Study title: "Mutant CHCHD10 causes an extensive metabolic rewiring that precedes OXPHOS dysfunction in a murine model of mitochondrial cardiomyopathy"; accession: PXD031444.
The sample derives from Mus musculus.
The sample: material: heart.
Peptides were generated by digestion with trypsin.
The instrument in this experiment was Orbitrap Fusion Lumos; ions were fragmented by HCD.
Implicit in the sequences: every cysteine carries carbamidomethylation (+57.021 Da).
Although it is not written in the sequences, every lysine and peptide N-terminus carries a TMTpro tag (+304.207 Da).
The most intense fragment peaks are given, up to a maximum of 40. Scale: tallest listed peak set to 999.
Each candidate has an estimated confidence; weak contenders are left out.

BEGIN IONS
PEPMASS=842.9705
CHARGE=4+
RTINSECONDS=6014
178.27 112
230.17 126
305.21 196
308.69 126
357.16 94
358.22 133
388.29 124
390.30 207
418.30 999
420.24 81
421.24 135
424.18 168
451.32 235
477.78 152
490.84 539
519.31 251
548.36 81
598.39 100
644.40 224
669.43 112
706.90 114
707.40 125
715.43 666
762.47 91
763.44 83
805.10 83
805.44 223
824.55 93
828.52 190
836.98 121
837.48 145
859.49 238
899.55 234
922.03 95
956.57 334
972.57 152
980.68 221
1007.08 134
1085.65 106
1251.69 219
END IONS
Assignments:
  451.32 y1
  980.68 y3
  490.84 y3^2+
  548.36 y4^2+
  706.90 y7^2+
  763.44 y8^2+
  836.98 y9^2+
  922.03 y11^2+
  805.10 y16^3+
  418.30 b1
  644.40 b3
  715.43 b4
  828.52 b5
  899.55 b6
  956.57 b7
  390.30 a1
  424.18 internal PPND
  305.21 whole tag
  707.40 y7^2+ isotope
  805.44 y16^3+ isotope
  837.48 y9^2+ isotope
Shortlist:
* IPEALAGPPNDFGLFLSDDDPKK (0.99)
Modifications: only the fixed ones | Elemental formula: C136[13C]21H245N29[15N]6O45 | Monoisotopic mass: 3367.8485 Da | Precursor error: +1.3 ppm | Backbone bonds with an ion: 13 of 22 | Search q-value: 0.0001 | Protein: Talin-1 (Tln1, P26039) | Position in protein: 36-58 | Species: Mus musculus | Order not shown by the fragments: P2-E3, P8-F12, G13-L14, S17-D19, P21-K22
Looks chimeric with: DVPVGSIICITVEKPQDIEAFK/4 at m/z 843.49, with b2 519.31, y2 598.39, y3 669.43, b6 859.49, b7 972.57, b8 1085.65, y8 1251.69